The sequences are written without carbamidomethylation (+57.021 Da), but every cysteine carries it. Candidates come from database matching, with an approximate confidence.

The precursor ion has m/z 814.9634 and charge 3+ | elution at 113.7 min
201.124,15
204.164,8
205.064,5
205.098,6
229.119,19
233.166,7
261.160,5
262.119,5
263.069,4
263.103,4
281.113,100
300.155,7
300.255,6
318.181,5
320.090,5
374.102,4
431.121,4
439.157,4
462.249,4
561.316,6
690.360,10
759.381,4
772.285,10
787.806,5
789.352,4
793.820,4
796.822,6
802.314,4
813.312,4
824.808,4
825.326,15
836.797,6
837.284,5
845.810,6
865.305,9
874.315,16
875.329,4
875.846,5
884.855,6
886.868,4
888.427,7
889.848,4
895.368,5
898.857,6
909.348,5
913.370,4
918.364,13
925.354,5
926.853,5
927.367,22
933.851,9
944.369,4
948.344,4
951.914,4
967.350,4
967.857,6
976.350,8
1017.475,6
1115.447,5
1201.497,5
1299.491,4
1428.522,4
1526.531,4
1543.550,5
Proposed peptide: VEAK[+4.0251]EES[+79.9663]EES[+79.9663]DEDM[+15.9949]GFGLFD, probability 99%
Modified residues: a SILAC label on K4, phosphorylation on S7, phosphorylation on S10 and oxidation on M14
Formula: C95H137[2H]4N21O48P2S
Monoisotopic mass: 2441.8685 Da
Bonds covered: 6 of 19
Neutral mass: 2441.868 Da
Residues the ladder does not order: V1-E2, K4-E5, S7-E9, S10-L18, F19-D20
Fragment matches: 281.113 y(2), 229.119 b(2), 300.155 b(3), 561.316 b(5), 690.360 b(6), 1115.447 b(9), 263.103 y(2)-H2O, 759.381 b(7)-H3PO4, 888.427 b(8)-H3PO4, 1017.475 b(9)-H3PO4, 1299.491 b(11)-H3PO4, 1428.522 b(12)-H3PO4, 1543.550 b(13)-H3PO4, 772.285 b(13)-H3PO4 2+, 845.810 b(14)-H3PO4 2+, 874.315 b(15)-H3PO4 2+, 976.350 b(17)-H3PO4 2+, 201.124 a(2), 204.164 int AK[+4.0251], 205.064 int M[+15.9949]G, 205.098 int GF, 233.166 int LF-CO, 261.160 int LF, 262.119 int GFG, 263.069 int DM[+15.9949], 318.181 int FGL, 320.090 int DM[+15.9949]G, 462.249 int EAK[+4.0251]E

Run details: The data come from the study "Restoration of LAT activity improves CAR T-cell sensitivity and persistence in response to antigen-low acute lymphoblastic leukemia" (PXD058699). Species: Homo sapiens. Recorded for this sample: strain: Jurkat (CD22BBz CAR clone) co-incubated with NALM6; material: cells; time: 15 min co-incubation; extract: phosphopeptides (TiO2 and Fe-NTA enrichment); fraction: high pH fraction 5. enzyme=trypsin. Setup: Q Exactive HF-X, HCD.